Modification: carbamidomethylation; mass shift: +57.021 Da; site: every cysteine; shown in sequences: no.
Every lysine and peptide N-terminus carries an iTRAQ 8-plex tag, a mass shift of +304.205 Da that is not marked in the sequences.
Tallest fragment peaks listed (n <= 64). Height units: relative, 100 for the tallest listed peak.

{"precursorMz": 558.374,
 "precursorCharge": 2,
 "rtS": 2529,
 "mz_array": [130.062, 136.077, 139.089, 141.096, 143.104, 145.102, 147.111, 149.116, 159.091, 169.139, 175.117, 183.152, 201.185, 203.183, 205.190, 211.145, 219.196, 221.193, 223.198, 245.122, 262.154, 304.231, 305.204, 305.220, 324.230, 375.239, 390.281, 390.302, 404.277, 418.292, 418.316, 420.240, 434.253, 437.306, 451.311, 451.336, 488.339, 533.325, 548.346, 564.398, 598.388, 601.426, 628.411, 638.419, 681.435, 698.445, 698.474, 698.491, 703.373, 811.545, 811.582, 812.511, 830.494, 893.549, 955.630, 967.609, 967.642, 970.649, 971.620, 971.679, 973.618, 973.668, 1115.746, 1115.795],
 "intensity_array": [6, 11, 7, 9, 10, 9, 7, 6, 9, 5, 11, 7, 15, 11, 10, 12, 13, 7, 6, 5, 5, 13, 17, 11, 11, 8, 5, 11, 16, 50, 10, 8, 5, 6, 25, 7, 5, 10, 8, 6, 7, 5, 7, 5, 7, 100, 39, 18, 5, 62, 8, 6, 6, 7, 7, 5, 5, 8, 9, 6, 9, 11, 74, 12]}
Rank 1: LPLLLSR
Certainty: 75%
Competing matches: LPLIISR [5%]
These differ only by I and L, which have the same mass.
Observed mass: 1114.733 Da
What each peak is under the best match:
y1: 175.117
y2: 262.154
y3: 375.239
y6: 698.445
b1: 418.292
y2-NH3: 245.122
y6-NH3: 681.435
a1: 390.302
PLLL internal: 437.306

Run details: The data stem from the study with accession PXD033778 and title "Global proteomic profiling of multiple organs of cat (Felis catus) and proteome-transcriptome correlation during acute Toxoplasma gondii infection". The sample was sourced from Felis catus. Sample conditions: time: 7 days post-infection. Digestion protease: trypsin. Data were collected on TripleTOF 5600.